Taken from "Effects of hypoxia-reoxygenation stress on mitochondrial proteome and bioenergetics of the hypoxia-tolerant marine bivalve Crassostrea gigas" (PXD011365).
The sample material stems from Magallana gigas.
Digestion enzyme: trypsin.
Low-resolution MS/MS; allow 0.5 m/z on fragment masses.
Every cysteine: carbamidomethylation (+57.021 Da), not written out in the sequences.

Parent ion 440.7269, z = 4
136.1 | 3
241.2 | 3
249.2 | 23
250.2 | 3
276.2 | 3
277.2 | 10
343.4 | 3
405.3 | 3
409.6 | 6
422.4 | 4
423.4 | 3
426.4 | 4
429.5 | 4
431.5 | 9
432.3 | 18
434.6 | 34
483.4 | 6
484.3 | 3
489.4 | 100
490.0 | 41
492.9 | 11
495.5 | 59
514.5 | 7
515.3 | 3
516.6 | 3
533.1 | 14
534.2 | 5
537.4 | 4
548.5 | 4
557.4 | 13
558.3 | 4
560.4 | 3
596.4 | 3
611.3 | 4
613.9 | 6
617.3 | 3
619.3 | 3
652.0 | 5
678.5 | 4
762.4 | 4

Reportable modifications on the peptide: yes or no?
No, none.

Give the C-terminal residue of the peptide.
K (lysine).

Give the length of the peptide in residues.
Residue count: 14.

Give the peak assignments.
* 495.5 = y12+++
* 249.2 = a2
* 432.3 = b7++
* 533.1 = y4 or y13+++
* 557.4 = y9++
* 492.9 = y8++
* 277.2 = b2
* 613.9 = y10++
* 515.3 = y4-H2O
* 276.2 = y2

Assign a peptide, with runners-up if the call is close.
YIQELESHVKQEEK
Posterior probability: 99%
Lower-ranked matches: -

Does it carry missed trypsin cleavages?
No cut occurred after K10, so the count is 1.

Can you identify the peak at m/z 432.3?
At m/z 432.3: b7++, corresponding to the first 7 residues (YIQELES), charge 2+.

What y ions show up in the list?
y2, y8, y9, y10 and y12.